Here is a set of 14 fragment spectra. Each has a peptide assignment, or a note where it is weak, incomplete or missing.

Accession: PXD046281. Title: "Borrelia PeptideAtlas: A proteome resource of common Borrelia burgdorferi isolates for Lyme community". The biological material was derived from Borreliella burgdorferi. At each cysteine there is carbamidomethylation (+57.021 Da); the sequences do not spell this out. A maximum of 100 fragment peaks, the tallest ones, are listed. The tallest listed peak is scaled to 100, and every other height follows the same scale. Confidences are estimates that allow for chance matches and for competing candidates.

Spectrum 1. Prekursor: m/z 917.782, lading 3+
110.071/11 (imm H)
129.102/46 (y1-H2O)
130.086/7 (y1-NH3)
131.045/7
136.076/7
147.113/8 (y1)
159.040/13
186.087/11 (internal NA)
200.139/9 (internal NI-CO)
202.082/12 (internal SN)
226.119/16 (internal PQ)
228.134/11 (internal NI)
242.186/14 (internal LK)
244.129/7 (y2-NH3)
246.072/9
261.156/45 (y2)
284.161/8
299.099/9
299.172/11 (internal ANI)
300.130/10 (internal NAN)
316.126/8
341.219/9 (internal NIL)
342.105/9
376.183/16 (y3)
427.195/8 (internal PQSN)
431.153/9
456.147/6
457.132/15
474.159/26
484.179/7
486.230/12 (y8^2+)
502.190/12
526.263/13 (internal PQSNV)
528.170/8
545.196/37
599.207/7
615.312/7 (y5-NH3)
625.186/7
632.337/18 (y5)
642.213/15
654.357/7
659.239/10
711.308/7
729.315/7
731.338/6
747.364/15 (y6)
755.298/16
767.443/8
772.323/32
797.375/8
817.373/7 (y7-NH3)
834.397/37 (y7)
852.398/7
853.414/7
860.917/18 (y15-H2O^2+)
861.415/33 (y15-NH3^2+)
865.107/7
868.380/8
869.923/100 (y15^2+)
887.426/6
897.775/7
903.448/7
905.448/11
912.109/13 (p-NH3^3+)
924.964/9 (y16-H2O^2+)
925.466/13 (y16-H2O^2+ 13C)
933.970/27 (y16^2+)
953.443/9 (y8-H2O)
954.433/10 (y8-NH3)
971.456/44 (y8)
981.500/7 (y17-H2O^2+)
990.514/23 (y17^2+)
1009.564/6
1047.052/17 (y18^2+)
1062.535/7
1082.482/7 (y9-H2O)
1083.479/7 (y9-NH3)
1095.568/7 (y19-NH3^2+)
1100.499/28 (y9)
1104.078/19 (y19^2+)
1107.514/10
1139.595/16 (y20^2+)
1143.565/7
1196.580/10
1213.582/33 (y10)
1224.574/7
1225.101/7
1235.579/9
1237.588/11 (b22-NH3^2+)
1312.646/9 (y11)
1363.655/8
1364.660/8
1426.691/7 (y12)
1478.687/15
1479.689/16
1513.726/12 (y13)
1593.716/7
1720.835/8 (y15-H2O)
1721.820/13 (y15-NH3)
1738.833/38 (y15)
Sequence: [+42.0106]-DSN[+0.9840]NANILKPQSNVLEHSDQKDNK
P(correct): 75%
Other contenders: [+42.0106]-DSNN[+0.9840]ANILKPQSNVLEHSDQKDNK, 25%
Same sequence; the site is what is uncertain.

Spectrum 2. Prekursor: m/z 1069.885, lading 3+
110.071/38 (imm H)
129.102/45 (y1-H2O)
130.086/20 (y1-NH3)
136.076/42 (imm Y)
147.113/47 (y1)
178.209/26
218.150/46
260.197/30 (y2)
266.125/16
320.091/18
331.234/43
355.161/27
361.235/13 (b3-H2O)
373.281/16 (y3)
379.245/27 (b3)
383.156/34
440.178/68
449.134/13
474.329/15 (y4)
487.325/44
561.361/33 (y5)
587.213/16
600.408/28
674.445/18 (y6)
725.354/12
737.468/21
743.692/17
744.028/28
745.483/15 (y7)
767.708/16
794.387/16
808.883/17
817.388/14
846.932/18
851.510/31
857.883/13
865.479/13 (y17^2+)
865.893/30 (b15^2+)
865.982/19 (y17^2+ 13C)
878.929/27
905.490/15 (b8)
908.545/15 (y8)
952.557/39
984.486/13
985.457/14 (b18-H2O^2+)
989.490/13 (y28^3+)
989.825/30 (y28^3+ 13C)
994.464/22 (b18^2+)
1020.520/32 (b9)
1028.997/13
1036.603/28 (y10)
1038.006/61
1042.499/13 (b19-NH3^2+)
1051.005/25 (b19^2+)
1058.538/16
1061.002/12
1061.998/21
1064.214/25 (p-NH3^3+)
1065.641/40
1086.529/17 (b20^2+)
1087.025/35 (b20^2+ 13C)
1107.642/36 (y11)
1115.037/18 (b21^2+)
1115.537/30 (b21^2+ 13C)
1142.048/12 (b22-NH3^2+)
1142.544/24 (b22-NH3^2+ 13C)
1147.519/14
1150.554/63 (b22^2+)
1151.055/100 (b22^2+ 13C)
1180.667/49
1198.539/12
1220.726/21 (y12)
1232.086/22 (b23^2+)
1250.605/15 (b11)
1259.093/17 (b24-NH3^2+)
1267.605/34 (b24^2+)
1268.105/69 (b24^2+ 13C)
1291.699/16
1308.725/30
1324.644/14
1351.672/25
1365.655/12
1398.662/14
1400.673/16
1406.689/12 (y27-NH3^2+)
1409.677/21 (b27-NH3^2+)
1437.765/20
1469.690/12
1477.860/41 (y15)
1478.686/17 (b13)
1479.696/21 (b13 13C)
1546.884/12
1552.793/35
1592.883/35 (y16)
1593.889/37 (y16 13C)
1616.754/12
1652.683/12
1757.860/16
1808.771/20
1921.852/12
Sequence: KIHQNNGLDTENNHN[+0.9840]GSLLAGAYAISTLIK
P(correct): 70%
Other contenders: KIHQNNGLDTEN[+0.9840]NHNGSLLAGAYAISTLIK, 15%; KIHQNNGLDTENN[+0.9840]HNGSLLAGAYAISTLIK, 10%
Same sequence; the site is what is uncertain.

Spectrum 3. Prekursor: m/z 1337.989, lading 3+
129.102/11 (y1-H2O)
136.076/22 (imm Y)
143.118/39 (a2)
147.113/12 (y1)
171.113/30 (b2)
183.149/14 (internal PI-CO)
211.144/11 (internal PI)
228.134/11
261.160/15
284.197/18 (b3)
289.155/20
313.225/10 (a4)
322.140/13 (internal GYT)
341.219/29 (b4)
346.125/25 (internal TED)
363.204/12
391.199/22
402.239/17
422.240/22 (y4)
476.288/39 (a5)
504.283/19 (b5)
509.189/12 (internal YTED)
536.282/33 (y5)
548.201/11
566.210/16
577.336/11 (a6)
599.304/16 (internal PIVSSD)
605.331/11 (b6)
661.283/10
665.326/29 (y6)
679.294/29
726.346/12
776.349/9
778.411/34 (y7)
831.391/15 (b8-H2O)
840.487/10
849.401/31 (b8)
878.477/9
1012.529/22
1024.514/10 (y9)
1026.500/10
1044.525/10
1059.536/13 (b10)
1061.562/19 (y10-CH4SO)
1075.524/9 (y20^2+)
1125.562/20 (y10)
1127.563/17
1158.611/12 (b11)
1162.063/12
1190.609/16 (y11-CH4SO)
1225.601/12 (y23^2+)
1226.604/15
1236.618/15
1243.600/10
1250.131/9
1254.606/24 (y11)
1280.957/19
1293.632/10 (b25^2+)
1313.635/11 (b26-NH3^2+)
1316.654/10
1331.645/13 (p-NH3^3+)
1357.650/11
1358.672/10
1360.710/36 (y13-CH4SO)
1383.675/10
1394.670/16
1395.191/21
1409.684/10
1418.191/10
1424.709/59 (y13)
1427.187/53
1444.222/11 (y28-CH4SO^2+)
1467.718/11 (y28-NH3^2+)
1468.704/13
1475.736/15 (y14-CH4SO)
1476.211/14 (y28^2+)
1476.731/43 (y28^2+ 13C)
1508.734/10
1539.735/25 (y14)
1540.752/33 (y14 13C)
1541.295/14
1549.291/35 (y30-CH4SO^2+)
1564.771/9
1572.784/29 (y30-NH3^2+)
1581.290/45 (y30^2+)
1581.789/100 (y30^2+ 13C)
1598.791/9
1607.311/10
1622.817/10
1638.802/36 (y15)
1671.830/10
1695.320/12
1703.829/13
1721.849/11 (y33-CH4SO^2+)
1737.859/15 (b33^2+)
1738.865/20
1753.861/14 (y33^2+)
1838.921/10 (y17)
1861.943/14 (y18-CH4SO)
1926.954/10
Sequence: GILGYTEDPIVSSDIKGN[+0.9840]SHSSIVDGLETM[+15.9949]VLENGFAK picked at isotope +2
P(correct): 99%

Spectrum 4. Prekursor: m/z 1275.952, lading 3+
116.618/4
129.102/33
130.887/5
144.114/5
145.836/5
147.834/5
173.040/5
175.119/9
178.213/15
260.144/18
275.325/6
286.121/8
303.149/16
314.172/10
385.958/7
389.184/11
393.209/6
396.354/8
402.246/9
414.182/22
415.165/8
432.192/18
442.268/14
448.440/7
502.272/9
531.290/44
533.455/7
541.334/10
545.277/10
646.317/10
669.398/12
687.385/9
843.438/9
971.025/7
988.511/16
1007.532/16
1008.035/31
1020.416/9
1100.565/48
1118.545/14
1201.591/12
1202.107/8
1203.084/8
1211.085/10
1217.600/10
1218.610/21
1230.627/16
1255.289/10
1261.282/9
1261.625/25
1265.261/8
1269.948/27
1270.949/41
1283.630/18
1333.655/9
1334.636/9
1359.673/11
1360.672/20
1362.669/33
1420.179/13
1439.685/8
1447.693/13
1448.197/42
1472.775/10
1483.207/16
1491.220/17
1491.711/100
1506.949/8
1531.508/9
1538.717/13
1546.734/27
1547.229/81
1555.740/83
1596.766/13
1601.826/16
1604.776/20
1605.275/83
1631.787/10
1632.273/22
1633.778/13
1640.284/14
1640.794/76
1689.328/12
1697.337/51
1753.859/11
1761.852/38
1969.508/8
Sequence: no confident match

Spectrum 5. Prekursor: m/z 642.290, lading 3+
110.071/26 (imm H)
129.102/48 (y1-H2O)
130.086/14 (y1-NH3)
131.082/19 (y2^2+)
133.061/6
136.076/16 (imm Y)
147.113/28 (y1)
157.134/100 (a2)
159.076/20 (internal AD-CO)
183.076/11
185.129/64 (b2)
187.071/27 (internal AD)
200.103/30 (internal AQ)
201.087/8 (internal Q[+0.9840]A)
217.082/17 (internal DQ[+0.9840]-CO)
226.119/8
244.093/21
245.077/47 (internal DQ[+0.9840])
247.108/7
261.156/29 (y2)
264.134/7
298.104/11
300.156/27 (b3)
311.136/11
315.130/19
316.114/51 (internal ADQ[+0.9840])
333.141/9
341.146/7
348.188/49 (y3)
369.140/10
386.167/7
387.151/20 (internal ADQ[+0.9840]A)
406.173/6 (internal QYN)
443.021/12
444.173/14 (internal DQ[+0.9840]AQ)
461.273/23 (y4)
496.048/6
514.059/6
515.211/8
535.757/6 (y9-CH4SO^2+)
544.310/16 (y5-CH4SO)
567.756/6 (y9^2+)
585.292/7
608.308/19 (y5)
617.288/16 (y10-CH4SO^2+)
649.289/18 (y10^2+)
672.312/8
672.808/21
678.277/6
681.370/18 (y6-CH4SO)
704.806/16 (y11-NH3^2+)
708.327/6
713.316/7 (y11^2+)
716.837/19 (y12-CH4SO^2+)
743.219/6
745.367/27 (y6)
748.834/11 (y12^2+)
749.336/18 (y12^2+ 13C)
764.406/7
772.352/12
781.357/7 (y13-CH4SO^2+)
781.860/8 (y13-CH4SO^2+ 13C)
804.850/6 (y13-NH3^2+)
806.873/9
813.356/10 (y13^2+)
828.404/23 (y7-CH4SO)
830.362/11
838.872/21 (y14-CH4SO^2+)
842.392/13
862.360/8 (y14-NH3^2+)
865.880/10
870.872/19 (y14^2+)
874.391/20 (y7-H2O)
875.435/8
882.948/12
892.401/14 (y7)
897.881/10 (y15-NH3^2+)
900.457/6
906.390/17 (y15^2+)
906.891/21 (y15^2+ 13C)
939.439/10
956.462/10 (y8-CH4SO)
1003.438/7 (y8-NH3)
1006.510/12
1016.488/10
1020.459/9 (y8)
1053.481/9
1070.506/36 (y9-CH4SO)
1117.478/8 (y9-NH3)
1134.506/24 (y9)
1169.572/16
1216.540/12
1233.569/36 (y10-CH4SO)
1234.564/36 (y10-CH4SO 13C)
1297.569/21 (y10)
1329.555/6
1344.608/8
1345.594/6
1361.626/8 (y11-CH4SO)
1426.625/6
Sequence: IADQ[+0.9840]AQYNQM[+15.9949]HM[+15.9949]LSNK
P(correct): 75%
Other contenders: IADQAQ[+0.9840]YNQM[+15.9949]HM[+15.9949]LSNK, 25%
Same sequence; the site is what is uncertain.

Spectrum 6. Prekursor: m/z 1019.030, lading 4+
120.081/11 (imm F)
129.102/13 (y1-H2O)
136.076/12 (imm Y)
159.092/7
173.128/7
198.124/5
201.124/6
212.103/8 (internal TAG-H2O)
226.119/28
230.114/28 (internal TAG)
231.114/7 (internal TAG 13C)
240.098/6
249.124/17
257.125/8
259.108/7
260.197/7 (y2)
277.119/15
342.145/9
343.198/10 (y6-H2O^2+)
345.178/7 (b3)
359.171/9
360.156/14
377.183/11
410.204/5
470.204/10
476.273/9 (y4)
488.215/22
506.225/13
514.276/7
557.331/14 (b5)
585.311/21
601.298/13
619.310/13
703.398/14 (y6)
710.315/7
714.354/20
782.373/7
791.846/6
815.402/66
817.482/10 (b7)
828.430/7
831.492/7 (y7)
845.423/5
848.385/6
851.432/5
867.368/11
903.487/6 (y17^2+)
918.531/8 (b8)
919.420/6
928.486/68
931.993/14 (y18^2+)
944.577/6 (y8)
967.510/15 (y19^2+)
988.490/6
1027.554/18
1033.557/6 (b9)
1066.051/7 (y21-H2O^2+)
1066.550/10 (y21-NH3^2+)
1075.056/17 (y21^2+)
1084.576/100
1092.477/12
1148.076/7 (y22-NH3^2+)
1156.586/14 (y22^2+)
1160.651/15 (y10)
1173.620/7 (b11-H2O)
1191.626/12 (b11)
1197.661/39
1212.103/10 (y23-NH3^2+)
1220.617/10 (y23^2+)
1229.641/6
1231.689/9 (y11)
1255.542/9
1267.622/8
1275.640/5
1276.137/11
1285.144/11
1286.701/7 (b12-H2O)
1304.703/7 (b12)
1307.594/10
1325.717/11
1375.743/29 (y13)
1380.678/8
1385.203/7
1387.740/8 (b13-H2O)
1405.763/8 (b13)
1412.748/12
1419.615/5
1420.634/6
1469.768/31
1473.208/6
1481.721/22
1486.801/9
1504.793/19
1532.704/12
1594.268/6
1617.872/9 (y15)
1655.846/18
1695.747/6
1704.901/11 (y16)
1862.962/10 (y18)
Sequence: TKDLVFLTDGTITVQQYNTAGTSLEGSASEIKNLSELK picked at isotope +1
P(correct): 80%
Other contenders: TKDLVFLTDGTITVQ[+0.9840]QYNTAGTSLEGSASEIKNLSELK, 5%

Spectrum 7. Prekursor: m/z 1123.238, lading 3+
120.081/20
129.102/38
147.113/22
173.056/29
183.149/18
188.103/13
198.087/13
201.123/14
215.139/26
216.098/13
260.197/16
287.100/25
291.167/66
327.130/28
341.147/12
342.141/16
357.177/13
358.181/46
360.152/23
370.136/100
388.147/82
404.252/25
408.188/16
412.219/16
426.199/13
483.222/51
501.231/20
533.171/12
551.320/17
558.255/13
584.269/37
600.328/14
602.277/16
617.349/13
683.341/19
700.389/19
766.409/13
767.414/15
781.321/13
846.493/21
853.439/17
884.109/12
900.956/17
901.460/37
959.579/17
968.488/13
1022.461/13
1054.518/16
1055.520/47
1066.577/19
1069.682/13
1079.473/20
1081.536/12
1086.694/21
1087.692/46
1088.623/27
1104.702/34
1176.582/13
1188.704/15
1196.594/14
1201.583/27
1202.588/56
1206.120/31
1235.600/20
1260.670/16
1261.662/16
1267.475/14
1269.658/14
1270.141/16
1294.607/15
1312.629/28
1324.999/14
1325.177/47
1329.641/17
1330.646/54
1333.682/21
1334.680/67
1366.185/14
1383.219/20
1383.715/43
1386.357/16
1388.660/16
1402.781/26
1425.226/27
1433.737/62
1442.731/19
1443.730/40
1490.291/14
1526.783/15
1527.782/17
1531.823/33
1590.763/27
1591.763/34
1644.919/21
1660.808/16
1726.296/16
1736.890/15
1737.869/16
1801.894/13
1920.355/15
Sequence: none found

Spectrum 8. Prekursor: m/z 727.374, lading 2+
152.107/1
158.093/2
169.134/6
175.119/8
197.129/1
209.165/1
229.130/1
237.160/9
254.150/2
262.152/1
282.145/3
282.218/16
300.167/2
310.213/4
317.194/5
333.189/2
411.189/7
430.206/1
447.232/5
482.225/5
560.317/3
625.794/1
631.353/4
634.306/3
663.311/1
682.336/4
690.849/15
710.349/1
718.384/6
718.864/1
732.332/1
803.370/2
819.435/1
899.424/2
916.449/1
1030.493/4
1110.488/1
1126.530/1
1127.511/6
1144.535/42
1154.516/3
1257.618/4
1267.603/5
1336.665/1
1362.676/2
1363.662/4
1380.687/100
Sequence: no confident match

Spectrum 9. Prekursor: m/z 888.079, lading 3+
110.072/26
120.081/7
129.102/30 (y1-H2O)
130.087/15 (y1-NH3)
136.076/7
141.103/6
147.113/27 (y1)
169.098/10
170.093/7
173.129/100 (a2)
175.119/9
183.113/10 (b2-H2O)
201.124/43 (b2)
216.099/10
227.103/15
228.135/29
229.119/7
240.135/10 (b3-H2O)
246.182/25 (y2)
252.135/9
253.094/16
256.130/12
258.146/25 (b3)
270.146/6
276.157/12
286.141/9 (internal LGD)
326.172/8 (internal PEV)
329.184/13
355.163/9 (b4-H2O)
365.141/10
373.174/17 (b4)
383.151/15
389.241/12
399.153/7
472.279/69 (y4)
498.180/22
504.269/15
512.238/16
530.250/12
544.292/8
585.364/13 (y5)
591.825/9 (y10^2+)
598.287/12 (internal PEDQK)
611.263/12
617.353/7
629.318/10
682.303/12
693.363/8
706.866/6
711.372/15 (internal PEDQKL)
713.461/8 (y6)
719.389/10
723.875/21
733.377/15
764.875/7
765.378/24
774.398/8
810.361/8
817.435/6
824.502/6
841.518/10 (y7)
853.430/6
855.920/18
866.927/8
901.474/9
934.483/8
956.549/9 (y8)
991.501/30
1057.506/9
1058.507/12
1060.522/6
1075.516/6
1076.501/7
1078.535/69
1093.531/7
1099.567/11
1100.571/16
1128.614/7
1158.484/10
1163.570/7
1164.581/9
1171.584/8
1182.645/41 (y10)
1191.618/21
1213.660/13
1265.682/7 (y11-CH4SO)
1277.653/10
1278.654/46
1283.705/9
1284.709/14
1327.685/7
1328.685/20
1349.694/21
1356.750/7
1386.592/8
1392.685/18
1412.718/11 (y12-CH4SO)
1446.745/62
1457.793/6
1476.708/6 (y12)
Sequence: SLGDLNN[+0.9840]DENLM[+15.9949]M[+15.9949]PEDQKLPEVK
P(correct): 35%
Other contenders: SLGDLN[+0.9840]NDENLM[+15.9949]M[+15.9949]PEDQKLPEVK, 35%; SLGDLNNDEN[+0.9840]LM[+15.9949]M[+15.9949]PEDQKLPEVK, 30%
Same sequence; the site is what is uncertain.

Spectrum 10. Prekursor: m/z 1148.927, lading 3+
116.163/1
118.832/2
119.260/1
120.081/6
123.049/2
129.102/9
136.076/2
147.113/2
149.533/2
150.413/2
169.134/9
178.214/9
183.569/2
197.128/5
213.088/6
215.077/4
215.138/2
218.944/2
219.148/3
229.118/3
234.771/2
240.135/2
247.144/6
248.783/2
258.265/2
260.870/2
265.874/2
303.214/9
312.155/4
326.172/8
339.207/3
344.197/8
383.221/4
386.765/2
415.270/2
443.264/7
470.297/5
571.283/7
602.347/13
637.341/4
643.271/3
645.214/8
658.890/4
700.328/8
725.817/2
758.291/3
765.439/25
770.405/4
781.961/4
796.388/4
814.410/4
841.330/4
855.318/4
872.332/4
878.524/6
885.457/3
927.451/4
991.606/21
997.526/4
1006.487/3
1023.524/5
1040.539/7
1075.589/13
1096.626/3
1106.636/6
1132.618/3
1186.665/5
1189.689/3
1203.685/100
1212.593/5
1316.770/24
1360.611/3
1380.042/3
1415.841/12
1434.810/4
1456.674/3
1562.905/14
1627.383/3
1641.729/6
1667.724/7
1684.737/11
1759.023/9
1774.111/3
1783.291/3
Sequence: unassigned

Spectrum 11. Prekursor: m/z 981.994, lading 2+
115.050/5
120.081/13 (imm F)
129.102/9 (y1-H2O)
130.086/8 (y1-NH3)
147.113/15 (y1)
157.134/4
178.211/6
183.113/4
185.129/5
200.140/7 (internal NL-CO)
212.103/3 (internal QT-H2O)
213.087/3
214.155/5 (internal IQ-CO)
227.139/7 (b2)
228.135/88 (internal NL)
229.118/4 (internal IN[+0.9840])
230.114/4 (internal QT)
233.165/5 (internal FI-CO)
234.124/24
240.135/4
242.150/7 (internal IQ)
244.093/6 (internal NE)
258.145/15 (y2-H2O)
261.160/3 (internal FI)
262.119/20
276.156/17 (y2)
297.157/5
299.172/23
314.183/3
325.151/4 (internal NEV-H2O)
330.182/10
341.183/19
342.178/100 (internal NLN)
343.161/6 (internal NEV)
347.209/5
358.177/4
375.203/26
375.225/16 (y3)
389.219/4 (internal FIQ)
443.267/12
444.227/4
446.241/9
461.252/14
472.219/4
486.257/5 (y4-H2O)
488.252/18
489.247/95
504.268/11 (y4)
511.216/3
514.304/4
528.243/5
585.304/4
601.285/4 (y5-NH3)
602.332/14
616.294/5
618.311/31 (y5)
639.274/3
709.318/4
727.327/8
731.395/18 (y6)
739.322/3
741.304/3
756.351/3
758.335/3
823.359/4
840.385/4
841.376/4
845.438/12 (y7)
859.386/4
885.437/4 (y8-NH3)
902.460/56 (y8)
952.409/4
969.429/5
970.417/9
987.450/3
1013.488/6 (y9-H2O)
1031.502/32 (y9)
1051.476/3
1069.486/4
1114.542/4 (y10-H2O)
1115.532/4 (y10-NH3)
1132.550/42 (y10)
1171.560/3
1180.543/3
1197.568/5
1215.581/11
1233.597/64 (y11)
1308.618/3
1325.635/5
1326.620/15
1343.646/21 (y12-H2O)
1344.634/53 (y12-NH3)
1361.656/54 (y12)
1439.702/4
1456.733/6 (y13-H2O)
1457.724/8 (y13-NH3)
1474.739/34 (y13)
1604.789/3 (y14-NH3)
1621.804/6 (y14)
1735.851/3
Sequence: [+42.0106]-AIN[+0.9840]FIQTTEGNLNEVEK
P(correct): 85%

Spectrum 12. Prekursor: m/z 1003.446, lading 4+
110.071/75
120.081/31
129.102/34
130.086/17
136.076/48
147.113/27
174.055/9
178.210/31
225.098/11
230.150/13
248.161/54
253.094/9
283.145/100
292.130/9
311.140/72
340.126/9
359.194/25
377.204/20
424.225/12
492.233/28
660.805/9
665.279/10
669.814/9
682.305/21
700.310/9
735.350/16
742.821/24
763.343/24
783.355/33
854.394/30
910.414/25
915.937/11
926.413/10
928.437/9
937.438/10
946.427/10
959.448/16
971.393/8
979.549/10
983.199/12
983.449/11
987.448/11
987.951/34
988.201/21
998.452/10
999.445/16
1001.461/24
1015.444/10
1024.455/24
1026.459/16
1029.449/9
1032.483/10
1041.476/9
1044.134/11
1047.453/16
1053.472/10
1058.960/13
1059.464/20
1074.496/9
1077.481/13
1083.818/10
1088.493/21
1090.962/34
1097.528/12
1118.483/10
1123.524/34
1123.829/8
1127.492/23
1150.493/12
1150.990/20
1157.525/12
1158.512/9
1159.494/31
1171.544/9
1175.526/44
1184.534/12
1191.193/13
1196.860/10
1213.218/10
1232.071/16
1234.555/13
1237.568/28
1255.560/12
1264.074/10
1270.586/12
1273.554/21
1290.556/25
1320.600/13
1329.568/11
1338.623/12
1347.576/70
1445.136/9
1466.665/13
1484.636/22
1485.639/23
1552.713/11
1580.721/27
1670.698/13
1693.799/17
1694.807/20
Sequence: unknown

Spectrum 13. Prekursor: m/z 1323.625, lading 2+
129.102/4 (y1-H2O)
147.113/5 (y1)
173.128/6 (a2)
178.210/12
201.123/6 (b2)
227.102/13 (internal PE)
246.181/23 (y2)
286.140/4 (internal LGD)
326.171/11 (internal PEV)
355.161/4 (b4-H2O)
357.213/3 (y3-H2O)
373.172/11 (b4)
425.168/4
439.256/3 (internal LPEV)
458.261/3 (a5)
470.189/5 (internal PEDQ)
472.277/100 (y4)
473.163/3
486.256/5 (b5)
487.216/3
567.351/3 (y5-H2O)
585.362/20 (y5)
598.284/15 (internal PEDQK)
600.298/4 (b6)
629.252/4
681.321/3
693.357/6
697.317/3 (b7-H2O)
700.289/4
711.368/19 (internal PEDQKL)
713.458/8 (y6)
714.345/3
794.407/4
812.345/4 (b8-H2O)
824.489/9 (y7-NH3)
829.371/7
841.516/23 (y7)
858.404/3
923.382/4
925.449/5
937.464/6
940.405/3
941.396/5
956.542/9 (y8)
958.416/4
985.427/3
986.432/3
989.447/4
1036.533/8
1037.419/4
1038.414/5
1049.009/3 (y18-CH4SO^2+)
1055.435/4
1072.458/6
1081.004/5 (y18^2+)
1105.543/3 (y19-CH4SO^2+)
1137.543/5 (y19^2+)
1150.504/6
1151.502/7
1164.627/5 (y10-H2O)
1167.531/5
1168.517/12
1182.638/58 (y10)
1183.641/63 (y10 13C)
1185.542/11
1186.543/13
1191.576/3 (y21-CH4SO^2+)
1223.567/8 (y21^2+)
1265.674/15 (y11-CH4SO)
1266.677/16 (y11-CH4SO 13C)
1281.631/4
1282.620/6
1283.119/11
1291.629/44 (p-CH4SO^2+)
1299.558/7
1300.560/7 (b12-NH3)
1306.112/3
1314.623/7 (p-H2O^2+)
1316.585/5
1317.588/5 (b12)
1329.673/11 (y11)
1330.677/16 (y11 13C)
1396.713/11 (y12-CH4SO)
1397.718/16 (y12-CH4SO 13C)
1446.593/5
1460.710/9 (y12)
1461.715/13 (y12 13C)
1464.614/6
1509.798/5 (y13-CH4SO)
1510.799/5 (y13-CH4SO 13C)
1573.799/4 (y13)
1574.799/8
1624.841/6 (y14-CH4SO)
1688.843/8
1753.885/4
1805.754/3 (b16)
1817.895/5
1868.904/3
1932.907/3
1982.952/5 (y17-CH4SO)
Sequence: SLGDLNN[+0.9840]DKN[+0.9840]LMM[+15.9949]PEDQKLPEVK
P(correct): 85%

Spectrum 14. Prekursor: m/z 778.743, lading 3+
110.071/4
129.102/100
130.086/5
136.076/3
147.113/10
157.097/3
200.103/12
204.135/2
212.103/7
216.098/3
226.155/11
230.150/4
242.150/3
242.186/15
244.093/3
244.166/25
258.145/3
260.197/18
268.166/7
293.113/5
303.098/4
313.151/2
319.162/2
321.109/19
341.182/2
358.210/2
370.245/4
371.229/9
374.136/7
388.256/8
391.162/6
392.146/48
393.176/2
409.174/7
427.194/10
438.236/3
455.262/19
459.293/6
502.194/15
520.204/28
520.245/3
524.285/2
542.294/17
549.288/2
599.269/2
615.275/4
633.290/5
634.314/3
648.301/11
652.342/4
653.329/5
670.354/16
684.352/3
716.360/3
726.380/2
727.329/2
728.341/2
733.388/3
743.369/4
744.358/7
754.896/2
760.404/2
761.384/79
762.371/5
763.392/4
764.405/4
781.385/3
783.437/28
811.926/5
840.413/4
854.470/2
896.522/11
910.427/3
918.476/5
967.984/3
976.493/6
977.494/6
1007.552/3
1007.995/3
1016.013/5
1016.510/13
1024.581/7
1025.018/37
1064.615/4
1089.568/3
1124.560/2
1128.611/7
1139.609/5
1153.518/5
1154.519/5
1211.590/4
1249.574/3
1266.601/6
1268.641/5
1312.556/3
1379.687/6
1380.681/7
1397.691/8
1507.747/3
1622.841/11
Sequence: unidentified